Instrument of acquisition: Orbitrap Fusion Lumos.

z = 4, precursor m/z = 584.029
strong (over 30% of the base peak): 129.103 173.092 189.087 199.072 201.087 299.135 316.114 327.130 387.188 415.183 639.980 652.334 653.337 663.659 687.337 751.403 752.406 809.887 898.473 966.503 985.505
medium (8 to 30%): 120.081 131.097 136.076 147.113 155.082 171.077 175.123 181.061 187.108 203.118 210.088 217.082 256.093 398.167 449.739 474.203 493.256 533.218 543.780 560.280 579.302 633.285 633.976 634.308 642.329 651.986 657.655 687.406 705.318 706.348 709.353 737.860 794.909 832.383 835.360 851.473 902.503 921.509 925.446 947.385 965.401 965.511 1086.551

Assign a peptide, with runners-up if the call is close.
1. ESGAAGNKGSTSEATSFSEM[+15.9949]LKK (prob. 99%)

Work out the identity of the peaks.
y1 = 147.113 | y6 = 751.403 | y7 = 898.473 | y7^2 = 449.739 | y8 = 985.505 | y8^2 = 493.256 | y9 = 1086.551 | y9^2 = 543.780 | y10^2 = 579.302 | y12^2 = 687.337 | y13^2 = 737.860 | y15^2 = 809.887 | y18^3 = 639.980 | y19^3 = 663.659 | y21^3 = 706.348 | b2 = 217.082 | y1-H2O = 129.103 | y6-CH4SO = 687.406 | y8-CH4SO = 921.509 | b2-H2O = 199.072 | b3-H2O = 256.093 | b4-H2O = 327.130 | b5-H2O = 398.167 | a2 = 189.087 | immonium F = 120.081

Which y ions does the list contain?
y1, y6, y7, y8, y9, y10, y12, y13, y15, y18, y19 and y21.

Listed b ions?
b2.

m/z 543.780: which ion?
m/z 543.780 is identified as y9^2, representing the last 9 residues (TSFSEMLKK), charge 2+.